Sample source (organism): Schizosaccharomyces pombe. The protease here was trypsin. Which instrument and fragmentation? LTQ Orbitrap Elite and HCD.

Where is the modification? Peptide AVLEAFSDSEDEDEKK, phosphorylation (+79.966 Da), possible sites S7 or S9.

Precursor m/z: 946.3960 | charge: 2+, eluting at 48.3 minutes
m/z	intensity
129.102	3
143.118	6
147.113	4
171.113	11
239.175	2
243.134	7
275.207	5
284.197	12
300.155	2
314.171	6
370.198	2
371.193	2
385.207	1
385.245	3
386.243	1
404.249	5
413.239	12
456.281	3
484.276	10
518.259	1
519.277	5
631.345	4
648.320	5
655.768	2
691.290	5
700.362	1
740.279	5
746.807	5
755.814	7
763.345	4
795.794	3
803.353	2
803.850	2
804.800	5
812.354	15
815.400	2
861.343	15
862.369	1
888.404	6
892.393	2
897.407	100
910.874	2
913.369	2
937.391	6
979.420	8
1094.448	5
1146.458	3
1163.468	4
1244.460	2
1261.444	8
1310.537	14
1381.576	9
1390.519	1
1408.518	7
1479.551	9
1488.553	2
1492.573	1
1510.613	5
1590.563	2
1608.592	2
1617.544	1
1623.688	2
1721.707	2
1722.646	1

b8 at 913.369, y8 at 979.420 and y9 at 1094.448 can be explained by S7 but not by S9. Modification site S7, peptide AVLEAFS(ph)DSEDEDEKK.

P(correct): 0.99
What each peak is:
ion	m/z
y1-H2O	129.10
a2	143.12
y1	147.11
b2	171.11
int(LE)	243.13
y2	275.21
b3	284.20
int(LEA)	314.17
a4	385.25
y3-H2O	386.24
y3	404.25
b4	413.24
a5	456.28
b5	484.28
y4	519.28
b6	631.35
y5	648.32
y11-H3PO4²⁺	655.77
y12-H3PO4²⁺	691.29
b7-H3PO4	700.36
y12²⁺	740.28
y13-H3PO4²⁺	755.81
y6	763.35
y13-H2O²⁺	795.79
y13²⁺	804.80
y14-H3PO4²⁺	812.35
b8-H3PO4	815.40
y14²⁺	861.34
y7	892.39
p-H3PO4²⁺	897.41
y15²⁺	910.87
b8	913.37
p-H2O²⁺	937.39
y8	979.42
y9	1094.45
y10-H3PO4	1163.47
b11	1244.46
y10	1261.44
y11-H3PO4	1310.54
y12-H3PO4	1381.58
y11	1408.52
y12	1479.55
b13	1488.55
y13-H3PO4	1510.61
y13	1608.59
y14-H3PO4	1623.69